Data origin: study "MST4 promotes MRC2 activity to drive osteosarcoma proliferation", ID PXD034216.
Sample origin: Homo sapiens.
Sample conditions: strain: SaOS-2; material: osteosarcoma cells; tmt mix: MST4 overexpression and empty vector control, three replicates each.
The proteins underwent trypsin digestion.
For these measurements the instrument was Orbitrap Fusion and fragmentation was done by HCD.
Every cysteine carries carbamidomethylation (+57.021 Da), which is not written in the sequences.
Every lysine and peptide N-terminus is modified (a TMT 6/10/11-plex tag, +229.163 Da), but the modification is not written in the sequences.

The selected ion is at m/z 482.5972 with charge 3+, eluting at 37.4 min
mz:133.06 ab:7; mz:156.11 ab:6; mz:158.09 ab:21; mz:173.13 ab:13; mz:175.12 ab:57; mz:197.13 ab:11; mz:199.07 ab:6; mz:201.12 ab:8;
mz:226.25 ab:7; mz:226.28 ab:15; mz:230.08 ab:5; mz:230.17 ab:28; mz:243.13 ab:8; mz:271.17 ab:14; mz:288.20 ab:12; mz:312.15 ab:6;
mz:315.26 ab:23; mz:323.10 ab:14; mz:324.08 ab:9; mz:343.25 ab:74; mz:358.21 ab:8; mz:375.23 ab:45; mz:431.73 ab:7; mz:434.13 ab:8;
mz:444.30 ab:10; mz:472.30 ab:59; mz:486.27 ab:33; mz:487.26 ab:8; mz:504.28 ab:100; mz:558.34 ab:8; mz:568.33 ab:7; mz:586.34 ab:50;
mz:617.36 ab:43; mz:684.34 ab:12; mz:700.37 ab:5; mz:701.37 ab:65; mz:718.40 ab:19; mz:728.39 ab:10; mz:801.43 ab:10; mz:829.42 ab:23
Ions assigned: y4 (504.28) | b1 (343.25) | b4 (701.37) | b2 (472.30) | y1 (175.12) | b3 (586.34) | y3 (375.23) | y5 (617.36) | y4-H2O (486.27) | cleaved tag (230.17) | b5 (829.42) | a1 (315.26) | y1-NH3 (158.09) | y2-NH3 (271.17) | int(SL-CO) (173.13) | y2 (288.20) | b4-NH3 (684.34) | y6-NH3 (728.39) | a5 (801.43) | a2 (444.30) | a3 (558.34) | int(IE) (243.13) | int(SL) (201.12) | y3-NH3 (358.21) | b3-H2O (568.33) | int(ND) (230.08)
Best candidate: LENDQIESLR
Conf.: almost certain, 99%
Calculated mass: 1444.7725 Da
Mass error: -1.9 ppm
Explained intensity: 86%
Bond coverage: 9 of 9
Source protein: Methionine--tRNA ligase, cytoplasmic (MARS1, P56192)
Position in protein: 805-814
Precursor neutral mass: 1444.770 Da
Residues the ladder does not order: none